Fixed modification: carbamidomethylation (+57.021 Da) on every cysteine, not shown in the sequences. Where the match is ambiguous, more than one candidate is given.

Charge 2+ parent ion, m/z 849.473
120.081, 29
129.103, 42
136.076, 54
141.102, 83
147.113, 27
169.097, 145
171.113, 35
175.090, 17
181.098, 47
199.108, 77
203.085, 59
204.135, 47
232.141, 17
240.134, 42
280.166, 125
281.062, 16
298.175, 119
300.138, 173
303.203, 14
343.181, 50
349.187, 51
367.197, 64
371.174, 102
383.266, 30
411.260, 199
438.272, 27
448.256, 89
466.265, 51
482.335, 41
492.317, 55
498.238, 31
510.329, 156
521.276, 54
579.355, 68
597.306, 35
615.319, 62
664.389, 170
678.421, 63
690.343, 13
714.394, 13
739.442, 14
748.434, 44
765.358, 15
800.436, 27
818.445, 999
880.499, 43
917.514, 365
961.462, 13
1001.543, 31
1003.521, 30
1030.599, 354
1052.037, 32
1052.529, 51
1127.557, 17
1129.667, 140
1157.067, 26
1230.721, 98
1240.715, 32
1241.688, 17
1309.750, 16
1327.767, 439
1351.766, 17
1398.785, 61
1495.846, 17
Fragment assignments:
129.103  y1-H2O
141.102  internal AP-CO
147.113  y1
169.097  internal AP
171.113  internal PT-CO
175.090  a2
181.098  internal PT-H2O
199.108  internal PT
203.085  b2
204.135  y2
240.134  internal APA
280.166  internal PTV-H2O
298.175  internal PTV
300.138  b3
303.203  y3
343.181  a4
367.197  internal PAPT
371.174  b4
411.260  internal PTVL
466.265  internal PAPTV
510.329  internal PTVLV
521.276  y5
579.355  internal PAPTVL
615.319  internal PTVSMV
664.389  y13++
748.434  y15++
800.436  y8-H2O
818.445  y8
880.499  b9
917.514  y9
1030.599  y10
1129.667  y11
1230.721  y12
1309.750  y13-H2O
1327.767  y13
1495.846  y15
Peptide call: MAPAPTVLVPTVSMVGK, very strong, 99%
PTMs: none
Chemical formula: C76H132N18O21S2
Intensity explained: 83%
Bond coverage: 12 of 16
Protein: RNA-binding protein 25 (RBM25, P49756)
Protein's organism: Homo sapiens

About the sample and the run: The sample comes from Homo sapiens. Conditions of this sample: strain: U2OS; treatment: untreated; time: 0 h; extract: His10-SUMO-2 conjugate purification (denaturing). The experiment used HCD for fragmentation.